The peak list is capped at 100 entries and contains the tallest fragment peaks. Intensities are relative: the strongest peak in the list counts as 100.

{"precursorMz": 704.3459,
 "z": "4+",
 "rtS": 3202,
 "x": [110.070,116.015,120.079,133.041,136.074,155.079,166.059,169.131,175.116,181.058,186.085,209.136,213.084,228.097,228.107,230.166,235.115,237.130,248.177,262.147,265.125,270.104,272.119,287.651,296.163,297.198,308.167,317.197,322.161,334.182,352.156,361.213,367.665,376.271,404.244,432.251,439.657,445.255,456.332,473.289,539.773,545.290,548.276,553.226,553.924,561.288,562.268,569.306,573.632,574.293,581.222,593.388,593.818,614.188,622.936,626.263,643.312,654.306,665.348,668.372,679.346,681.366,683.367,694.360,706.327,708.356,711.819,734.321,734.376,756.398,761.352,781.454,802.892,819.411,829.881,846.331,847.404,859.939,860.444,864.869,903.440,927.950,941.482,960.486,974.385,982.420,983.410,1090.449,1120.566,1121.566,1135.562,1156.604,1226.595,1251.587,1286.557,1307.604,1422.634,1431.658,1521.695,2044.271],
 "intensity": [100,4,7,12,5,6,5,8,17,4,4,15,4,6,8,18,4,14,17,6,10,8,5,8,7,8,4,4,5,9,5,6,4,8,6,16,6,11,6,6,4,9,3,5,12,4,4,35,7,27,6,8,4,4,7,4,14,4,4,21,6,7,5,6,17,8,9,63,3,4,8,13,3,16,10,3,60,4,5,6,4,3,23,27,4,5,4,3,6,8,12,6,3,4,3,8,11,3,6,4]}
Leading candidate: [TMT6plex]-SQEC[Carbamidomethyl]LIPVHVDGDGHC[Carbamidomethyl]LVHAVSR (confidence 0.99)
PTMs: a TMT 6/10/11-plex tag on the N-terminus, carbamidomethylation on C4 and carbamidomethylation on C16
Elemental formula: C116[13C]4H193N36[15N]O37S2
Share of listed intensity explained: 63%
Protein match: Deubiquitinating protein VCPIP1 (Vcpip1, Q8CDG3)
Residues: 203-225
Species: Mus musculus
Residues the ladder does not order: P7-V8, G12-D13
Fragment annotation:
immonium H 110.070
immonium C(cam) 133.041
y1 175.116
internal VH-28 209.136
intact tag 230.166
internal VH 237.130
y2 262.147
internal VDG 272.119
internal VHA 308.167
b1 317.197
internal PVH 334.182
internal HVD 352.156
y3 361.213
y4 432.251
b2 445.255
y9^2+ 539.773
internal PVHVD 548.276
y5 569.306
b3 574.293
y12^2+ 654.306
y6 668.372
a4 706.327
y13^2+ 711.819
b4 734.321
y14^2+ 761.352
y7 781.454
a5 819.411
y15^2+ 829.881
b5 847.404
y8 941.482
b6 960.486
y10 1135.562
b8 1156.604
y12 1307.604
y13 1422.634
y14 1521.695

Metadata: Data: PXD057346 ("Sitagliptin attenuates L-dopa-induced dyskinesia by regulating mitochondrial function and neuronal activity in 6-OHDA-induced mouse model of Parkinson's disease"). The sample was obtained from Mus musculus. Sample conditions: run type: fraction series; material: striatum; mixed conditions: vehicle + L-dopa and sitagliptin + L-dopa; fraction: fraction 05. The peptides result from digestion with trypsin. Spectra were acquired by HCD fragmentation; the instrument was Orbitrap Exploris 240.